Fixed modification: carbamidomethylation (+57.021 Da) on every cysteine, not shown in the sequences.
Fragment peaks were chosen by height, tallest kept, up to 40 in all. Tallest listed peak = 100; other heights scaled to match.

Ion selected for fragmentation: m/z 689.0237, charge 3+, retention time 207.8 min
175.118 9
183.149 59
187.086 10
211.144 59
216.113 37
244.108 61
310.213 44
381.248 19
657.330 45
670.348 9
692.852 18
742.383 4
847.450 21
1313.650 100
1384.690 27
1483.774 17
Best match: GWQPIVAPEMEFYLTKR
Est. probability: 0.90
Elemental formula: C97H145N23O25S
Intensity explained: 93%
Measured neutral mass: 2064.049 Da
Residues whose order the peaks leave open: G1-W2, P4-I5, P8-K16
What each peak is:
175.118 y1
183.149 PI-CO internal
211.144 PI internal
216.113 a2
244.108 b2
310.213 PIV internal
381.248 PIVA internal
657.330 y10²⁺
692.852 y11²⁺
742.383 y12²⁺
847.450 y14²⁺
1313.650 y10
1384.690 y11

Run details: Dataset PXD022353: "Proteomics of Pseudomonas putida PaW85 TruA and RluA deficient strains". Organism(s): Pseudomonas putida KT2440. Experimental condition: strain: PaW85 (KT2440 isogenic); material: whole cells; genotype: rluA deletion; medium: M9 glucose + casamino acids; time: mid-log phase. Proteins were cut into peptides with trypsin. Data were collected on LTQ Orbitrap XL.